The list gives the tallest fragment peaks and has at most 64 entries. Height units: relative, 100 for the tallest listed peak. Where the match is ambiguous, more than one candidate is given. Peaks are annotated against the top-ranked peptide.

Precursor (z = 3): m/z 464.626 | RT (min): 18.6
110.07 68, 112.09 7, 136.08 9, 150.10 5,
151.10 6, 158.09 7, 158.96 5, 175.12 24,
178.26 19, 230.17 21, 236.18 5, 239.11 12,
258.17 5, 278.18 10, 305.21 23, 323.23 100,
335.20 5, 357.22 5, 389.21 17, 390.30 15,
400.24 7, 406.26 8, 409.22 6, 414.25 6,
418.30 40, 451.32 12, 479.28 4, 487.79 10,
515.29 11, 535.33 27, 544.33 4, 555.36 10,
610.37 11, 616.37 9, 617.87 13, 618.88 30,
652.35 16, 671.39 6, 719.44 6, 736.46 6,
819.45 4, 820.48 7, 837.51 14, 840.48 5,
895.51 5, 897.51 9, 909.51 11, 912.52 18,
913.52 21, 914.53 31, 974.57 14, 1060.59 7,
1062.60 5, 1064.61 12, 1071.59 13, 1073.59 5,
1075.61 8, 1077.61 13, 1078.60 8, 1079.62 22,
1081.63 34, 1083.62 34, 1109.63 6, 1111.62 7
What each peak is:
* 110.07 = imm(H)
* 278.18 = b2(2+)
* 305.21 = intact tag
* 390.30 = a1
* 418.30 = b1
* 451.32 = y1
* 479.28 = y6-17(2+)
* 487.79 = y6(2+)
* 555.36 = b2
* 719.44 = y4-17
* 736.46 = y4
* 820.48 = y5-17
* 837.51 = y5
* 840.48 = b5
* 974.57 = y6
Call: [TMTpro]-LHTPSTK[TMTpro] (confidence 80%) / [TMTpro]-LHSVAEK[TMTpro] (confidence 10%)

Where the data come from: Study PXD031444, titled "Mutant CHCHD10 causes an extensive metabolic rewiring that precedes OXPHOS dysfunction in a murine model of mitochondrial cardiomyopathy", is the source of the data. Species of origin: Mus musculus. The protease used was trypsin. The peptide ions were fragmented by HCD; the mass spectrometer was Orbitrap Fusion Lumos.